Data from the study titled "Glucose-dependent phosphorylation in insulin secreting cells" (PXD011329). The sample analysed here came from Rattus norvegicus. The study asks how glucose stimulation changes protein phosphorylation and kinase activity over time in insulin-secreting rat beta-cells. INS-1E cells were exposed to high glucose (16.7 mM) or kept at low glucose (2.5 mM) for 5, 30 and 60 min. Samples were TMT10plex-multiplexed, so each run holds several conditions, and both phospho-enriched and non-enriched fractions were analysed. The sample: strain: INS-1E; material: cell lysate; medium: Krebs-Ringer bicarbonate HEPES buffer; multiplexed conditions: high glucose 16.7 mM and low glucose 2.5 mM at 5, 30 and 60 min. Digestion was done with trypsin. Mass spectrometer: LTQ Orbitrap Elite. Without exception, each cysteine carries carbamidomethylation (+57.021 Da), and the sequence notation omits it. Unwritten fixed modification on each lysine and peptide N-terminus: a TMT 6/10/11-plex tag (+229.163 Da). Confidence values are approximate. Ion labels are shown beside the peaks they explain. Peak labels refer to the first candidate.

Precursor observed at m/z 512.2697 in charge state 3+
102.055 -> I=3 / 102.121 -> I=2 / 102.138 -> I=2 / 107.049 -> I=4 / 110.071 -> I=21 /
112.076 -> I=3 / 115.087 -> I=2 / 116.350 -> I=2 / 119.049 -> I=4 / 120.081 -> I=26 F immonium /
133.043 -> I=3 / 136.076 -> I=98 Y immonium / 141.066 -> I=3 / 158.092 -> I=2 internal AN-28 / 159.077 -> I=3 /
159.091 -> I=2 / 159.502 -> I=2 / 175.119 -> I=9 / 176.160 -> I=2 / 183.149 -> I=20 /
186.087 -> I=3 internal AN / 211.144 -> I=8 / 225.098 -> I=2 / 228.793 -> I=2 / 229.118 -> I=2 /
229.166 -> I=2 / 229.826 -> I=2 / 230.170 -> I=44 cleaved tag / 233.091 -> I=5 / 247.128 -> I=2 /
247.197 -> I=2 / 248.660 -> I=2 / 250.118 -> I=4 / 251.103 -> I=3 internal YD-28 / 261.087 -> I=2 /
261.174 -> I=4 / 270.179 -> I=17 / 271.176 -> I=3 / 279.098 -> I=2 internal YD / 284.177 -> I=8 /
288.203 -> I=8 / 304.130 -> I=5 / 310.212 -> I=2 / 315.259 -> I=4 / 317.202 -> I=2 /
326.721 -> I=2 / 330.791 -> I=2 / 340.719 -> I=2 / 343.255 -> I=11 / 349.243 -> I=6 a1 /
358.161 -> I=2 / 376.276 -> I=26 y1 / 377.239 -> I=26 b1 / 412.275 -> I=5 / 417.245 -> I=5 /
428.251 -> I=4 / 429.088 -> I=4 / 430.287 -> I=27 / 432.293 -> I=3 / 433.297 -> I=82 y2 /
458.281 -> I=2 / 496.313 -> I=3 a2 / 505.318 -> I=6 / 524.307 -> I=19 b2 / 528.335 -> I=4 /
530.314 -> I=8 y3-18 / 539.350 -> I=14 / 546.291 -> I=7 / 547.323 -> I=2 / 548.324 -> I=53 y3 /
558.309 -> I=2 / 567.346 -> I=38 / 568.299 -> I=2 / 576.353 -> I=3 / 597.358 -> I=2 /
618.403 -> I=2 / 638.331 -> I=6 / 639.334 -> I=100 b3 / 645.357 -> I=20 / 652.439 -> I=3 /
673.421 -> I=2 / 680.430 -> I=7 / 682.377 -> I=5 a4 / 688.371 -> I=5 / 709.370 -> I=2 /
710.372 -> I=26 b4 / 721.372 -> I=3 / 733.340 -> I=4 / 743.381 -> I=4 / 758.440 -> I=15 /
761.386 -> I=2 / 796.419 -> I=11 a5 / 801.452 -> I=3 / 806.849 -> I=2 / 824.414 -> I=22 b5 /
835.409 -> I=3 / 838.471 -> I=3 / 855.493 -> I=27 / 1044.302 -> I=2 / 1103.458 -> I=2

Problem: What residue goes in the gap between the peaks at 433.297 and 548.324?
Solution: The match is aspartate (D): gap 115.027, residue mass 115.027.

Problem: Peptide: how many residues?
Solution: Number of residues: 9.

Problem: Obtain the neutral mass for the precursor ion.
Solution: From (m/z − 1.00728) × 3 we get 1533.787 Da.

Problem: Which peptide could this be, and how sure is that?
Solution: FFDANYDGK
Estimated confidence: 99%

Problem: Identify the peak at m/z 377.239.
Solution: It is b1 at m/z 377.239: the first residue (F), charge 1+.

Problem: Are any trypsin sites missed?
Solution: It has none.